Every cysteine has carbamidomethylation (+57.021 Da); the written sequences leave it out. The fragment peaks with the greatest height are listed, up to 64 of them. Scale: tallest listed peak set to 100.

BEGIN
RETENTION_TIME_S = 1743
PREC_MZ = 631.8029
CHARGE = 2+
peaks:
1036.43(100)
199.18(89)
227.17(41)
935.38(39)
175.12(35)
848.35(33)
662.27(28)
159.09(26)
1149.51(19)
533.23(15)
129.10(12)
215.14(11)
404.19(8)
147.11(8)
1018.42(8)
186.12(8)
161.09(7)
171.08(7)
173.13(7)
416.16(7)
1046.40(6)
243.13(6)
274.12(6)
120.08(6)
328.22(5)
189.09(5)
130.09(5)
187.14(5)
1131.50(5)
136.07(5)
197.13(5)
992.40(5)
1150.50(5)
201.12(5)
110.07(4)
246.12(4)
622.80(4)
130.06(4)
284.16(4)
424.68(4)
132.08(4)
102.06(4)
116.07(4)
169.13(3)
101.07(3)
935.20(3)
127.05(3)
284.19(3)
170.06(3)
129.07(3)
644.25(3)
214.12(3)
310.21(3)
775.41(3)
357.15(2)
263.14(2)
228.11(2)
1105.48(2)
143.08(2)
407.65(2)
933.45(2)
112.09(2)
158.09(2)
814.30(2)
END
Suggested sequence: ILTSWEENDR
Probability correct: 99%
Modifications: none; Elemental formula: C54H83N15O20; Calculated monoisotopic mass: 1261.5939 Da; Mass error: -2.1 ppm; Share of listed intensity explained: 79%; Bond coverage: 8 of 9; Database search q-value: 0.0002; Protein: Serine/threonine-protein phosphatase 6 regulatory subunit 1 (PPP6R1, Q9UPN7); Protein positions: 443-452; Organism: Homo sapiens; Order not shown by the fragments: N8-D9
Peaks accounted for: y1 175.12, y3 404.19, y4 533.23, y5 662.27, y6 848.35, y6++ 424.68, y7 935.38, y8 1036.43, y9 1149.51, b2 227.17, b3 328.22, y1-NH3 158.09, y5-H2O 644.25, y6-NH3++ 416.16, y8-H2O 1018.42, y9-H2O 1131.50, b3-H2O 310.21, a2 199.18, prec-H2O++ 622.80, internal-TS-CO 161.09, internal-TS-H2O 171.08, internal-LT-CO 187.14, internal-TS 189.09, internal-LT-H2O 197.13, internal-LT 215.14, internal-SW-CO 246.12, internal-SW 274.12, E immonium 102.06, R-NH3 immonium 112.09, W immonium 159.09

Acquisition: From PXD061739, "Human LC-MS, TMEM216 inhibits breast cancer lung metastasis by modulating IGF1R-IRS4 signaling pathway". Sample: Homo sapiens. Anti-Flag affinity purification from Flag-TMEM216 293FT cell extracts, SDS-PAGE with Coomassie staining, band excision, trypsin digestion, nanoLC-MS/MS on Q Exactive, MASCOT search. Conditions of this sample: strain: 293FT; material: cells; genotype: Flag-TMEM216 expression; treatment: Flag pull-down, bait TMEM216; extract: anti-Flag affinity eluate, SDS-PAGE gel band. Proteolytic enzyme: trypsin. Recorded with HCD fragmentation (instrument: Q Exactive).